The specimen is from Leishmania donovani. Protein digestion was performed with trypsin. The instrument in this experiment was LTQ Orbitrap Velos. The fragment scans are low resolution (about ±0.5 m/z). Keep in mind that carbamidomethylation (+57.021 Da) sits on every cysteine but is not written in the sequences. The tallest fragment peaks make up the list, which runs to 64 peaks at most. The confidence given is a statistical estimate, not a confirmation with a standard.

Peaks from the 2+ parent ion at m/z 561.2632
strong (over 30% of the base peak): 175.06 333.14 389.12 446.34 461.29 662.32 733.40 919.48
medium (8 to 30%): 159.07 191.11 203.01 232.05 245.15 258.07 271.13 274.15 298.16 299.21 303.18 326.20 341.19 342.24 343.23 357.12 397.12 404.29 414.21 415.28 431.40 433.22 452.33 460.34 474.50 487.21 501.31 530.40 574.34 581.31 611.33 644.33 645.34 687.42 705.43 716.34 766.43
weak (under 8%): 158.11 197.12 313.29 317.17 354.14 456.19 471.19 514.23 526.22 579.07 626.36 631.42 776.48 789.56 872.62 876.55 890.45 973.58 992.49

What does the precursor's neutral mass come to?
First m/z − 1.00728, then × 2: 1120.512 Da.

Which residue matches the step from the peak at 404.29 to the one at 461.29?
The spacing of 57.00 matches glycine (G), whose residue mass is 57.02.

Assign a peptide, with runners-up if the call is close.
MAWANSGATGR [very strong, 99%]

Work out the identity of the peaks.
y2 +GR (232.05); y3 +T (333.14); y4 +A (404.29); y5 +G (461.29); y7 +NS (662.32); y8 +A (733.40); y9 +W (919.48); b2 +MA (203.01); b3 +W (389.12); b5 +AN (574.34); b8 +SGA (789.56); b9 +T (890.45); y1-NH3 (158.11); y7-NH3 (645.34); y8-NH3 (716.34); y10-NH3 (973.58); y1 or a2 (175.06); b4 or y9++ (460.34); y7-H2O or b6-NH3 (644.33); immonium W (159.07)

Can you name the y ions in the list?
y2, y3, y4, y5, y7, y8 and y9.

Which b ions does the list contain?
b2, b3, b5, b8 and b9.

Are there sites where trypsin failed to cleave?
None present.

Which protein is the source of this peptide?
Glutathionylspermidine synthase preATP-grasp family protein (CGC21_30530, E9BJA7), residues 387 to 397 (shared; other genes: 2).